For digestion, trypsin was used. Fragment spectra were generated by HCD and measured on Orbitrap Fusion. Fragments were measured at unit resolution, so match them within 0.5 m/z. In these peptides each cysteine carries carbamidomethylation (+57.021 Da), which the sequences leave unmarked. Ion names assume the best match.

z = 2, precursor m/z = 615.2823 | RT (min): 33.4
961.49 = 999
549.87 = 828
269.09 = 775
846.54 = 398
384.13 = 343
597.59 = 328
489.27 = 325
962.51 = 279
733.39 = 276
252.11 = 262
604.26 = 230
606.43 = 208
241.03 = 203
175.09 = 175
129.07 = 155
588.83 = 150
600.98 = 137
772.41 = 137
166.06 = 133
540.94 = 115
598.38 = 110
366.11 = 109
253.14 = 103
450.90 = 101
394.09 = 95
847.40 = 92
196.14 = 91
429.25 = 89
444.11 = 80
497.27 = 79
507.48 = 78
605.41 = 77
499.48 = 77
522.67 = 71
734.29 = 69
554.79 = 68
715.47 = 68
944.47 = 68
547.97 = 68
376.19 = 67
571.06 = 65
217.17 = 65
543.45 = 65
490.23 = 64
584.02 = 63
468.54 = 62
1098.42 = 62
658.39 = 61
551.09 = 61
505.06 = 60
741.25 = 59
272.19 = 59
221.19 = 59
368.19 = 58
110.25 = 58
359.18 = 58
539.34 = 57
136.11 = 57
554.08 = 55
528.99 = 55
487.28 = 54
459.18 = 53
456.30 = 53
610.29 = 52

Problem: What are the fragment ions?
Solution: 175.09: y1 | 241.03: a2 | 252.11: b2-NH3 | 269.09: b2 | 272.19: y2-NH3 | 359.18: y3-NH3 | 366.11: b3-H2O | 376.19: y3 | 384.13: b3 | 489.27: y4 | 490.23: y4 iso1 | 497.27: b4 | 540.94: y9-H2O++ | 549.87: y9++ | 604.26: y5 | 605.41: y5 iso1 | 606.43: precursor-H2O++ | 715.47: y6-H2O | 733.39: y6 | 734.29: y6 iso1 | 741.25: b6 | 846.54: y7 | 847.40: y7 iso1 | 944.47: y8-NH3 | 961.49: y8 | 962.51: y8 iso1 | 1098.42: y9

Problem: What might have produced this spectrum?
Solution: MHDLEDLSNR
Reliability: 99%